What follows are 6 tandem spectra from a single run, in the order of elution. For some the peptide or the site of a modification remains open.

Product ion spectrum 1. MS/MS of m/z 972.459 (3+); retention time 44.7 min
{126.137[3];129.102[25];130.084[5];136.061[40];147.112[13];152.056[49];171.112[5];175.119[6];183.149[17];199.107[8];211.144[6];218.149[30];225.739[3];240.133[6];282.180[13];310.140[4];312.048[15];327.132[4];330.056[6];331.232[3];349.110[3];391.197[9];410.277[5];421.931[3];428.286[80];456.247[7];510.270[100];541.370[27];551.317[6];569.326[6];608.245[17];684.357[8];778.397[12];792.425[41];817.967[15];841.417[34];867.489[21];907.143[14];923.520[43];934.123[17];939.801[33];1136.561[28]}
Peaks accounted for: 147.112: y1 +K, 218.149: y2 +A, 331.232: y3 +I, 428.286: y4 +P, 541.370: y5 +I, 867.489: y8 +PND, 841.417: y15 2+, 199.107: b2 +TP, 456.247: b4 +EK, 569.326: b5 +L, 684.357: b6 +D, 129.102: y1-H2O, 130.084: y1-NH3, 410.277: y4-H2O, 792.425: y15-H3PO4 2+, 310.140: b3-H2O, 551.317: b5-H2O, 1136.561: b11-H3PO4, 171.112: a2, 939.801: prec-H3PO4 3+, 183.149: int(IP-CO), 211.144: int(IP), 282.180: int(PIA), 327.132: int(PND)
Proposed peptide: TPEKLDNTPAS(ph)PPRS(ph)PAEPNDIPIAK (50%); else TPEKLDNT(ph)PASPPRS(ph)PAEPNDIPIAK (40%)
Too few site-determining ions to place the modification firmly.
From protein: Transforming acidic coiled-coil-containing protein 2 (TACC2, O95359)
Precursor neutral mass: 2914.355 Da

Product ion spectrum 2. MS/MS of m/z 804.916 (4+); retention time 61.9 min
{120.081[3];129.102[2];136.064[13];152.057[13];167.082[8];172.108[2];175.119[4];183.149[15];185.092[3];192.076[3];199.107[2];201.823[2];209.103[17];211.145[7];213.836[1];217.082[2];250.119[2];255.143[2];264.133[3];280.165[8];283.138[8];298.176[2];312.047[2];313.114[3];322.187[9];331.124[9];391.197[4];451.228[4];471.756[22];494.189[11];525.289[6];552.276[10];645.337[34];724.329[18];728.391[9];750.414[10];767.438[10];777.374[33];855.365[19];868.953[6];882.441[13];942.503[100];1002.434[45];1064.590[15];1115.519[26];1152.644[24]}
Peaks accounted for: 175.119: y1 +R, 645.337: y5, 942.503: y8 +PSL, 471.756: y8 2+, 1152.644: y10 +PI, 209.103: b2 +AH, 322.187: b3 +L, 451.228: b4 +E, 750.414: b7 +SLV, 1064.590: b10 +ASR, 777.374: b14 2+, 882.441: b16 2+ +PL, 255.143: y2-NH3, 728.391: b14-H3PO4 2+, 167.082: int(PS-H2O), 183.149: int(PL-CO), 185.092: int(PS), 199.107: int(TP), 211.145: int(PL), 217.082: int(ES), 280.165: int(IPS-H2O), 298.176: int(IPS), 120.081: immonium F
Proposed peptide: AHLESLVASRPS(ph)PQPLAETPIPSLPEFPR (85%)
Share of listed intensity explained: 61%
From protein: Tensin-1 (TNS1, Q9HBL0)
Precursor neutral mass: 3215.635 Da

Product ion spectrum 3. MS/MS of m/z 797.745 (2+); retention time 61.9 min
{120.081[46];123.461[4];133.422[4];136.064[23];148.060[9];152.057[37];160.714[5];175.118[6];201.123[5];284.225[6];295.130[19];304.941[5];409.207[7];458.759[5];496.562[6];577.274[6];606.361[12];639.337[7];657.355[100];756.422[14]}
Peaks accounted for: none
Proposed peptide: none found
Precursor neutral mass: 1593.475 Da

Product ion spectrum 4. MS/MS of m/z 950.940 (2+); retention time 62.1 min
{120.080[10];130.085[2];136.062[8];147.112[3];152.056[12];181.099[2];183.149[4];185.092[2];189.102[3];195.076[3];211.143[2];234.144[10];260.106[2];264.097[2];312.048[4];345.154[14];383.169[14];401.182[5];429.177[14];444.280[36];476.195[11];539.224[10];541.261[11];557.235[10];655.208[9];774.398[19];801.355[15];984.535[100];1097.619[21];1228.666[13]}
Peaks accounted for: 147.112: y1 +K, 234.144: y2 +S, 444.280: y4 +PI, 774.398: y7 +SNE, 984.535: y9 +PI, 1097.619: y10 +L, 1228.666: y11 +M, 130.085: y1-NH3, 655.208: b5-H2O, 183.149: int(LP-CO), 211.143: int(LP), 260.106: int(QM), 541.261: int(PISNE), 120.080: immonium F
Proposed peptide: ETS(ph)FQMLPISNEPISK (55%); else ET(ph)SFQMLPISNEPISK (30%)
Too few site-determining ions to place the modification firmly.
From protein: Leucine-rich repeat transmembrane protein FLRT3 (FLRT3, Q9NZU0)
Precursor neutral mass: 1899.865 Da

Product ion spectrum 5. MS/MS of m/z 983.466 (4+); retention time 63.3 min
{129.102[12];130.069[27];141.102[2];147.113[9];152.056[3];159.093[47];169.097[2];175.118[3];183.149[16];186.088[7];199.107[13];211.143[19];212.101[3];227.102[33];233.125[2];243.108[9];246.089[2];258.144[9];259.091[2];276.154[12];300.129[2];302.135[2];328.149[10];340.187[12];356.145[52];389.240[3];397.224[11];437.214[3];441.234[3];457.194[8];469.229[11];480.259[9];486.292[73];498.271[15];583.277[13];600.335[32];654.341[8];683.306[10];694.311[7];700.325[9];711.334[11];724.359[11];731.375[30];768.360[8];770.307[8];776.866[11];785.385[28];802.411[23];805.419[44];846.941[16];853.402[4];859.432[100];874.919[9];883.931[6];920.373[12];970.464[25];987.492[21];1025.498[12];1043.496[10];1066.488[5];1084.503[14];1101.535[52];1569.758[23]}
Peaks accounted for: 147.113: y1 +K, 276.154: y2 +E, 389.240: y3 +L, 486.292: y4 +P, 600.335: y5 +N, 731.375: y6 +M, 802.411: y7 +A, 859.432: y8 +G, 987.492: y9 +Q, 1101.535: y10 +N, 1569.758: y14, 785.385: y14 2+, 700.325: b7, 1043.496: b10 +ETL, 129.102: y1-H2O, 258.144: y2-H2O, 130.069: y2-NH3 2+, 970.464: y9-NH3, 1084.503: y10-NH3, 776.866: y14-NH3 2+, 1025.498: b10-H2O, 883.931: b17-H3PO4 2+, 141.102: int(AP-CO), 169.097: int(AP), 183.149: int(PL-CO), 186.088: int(GQ), 199.107: int(TP), 211.143: int(PL), 212.101: int(NP), 227.102: int(PE), 243.108: int(NQ), 246.089: int(MN), 259.091: int(EE), 300.129: int(NQG), 328.149: int(PET), 340.187: int(PLE), 356.145: int(PEE), 397.224: int(PLW), 457.194: int(TPEE), 469.229: int(PEEI), 498.271: int(PLWT), 711.334: int(PEEINQ), 159.093: immonium W
Proposed peptide: SAGQENLETLKS(ph)PETQAPLWTPEEINQGAMNPLEK (75%); else SAGQENLETLKSPET(ph)QAPLWTPEEINQGAMNPLEK (10%)
Too few site-determining ions to place the modification firmly.
From protein: Nestin (NES, P48681)
Precursor neutral mass: 3929.835 Da

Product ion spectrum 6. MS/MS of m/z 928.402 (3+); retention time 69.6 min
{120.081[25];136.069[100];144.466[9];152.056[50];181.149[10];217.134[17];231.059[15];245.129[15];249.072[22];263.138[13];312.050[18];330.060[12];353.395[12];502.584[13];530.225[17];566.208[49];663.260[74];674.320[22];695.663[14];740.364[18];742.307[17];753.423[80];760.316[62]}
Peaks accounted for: none
Proposed peptide: no reliable match
Precursor neutral mass: 2782.184 Da

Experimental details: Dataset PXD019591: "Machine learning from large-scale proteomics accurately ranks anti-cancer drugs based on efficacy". Sampled organism(s): Homo sapiens. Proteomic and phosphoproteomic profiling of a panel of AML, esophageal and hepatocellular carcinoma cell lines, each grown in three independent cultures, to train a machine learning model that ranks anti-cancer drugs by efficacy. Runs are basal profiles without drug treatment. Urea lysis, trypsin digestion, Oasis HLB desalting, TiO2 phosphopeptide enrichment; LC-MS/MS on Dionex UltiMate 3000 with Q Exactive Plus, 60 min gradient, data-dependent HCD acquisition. Sample conditions: material: cancer cell line. The digestion used trypsin. Measurements were performed with Q Exactive Plus as the instrument.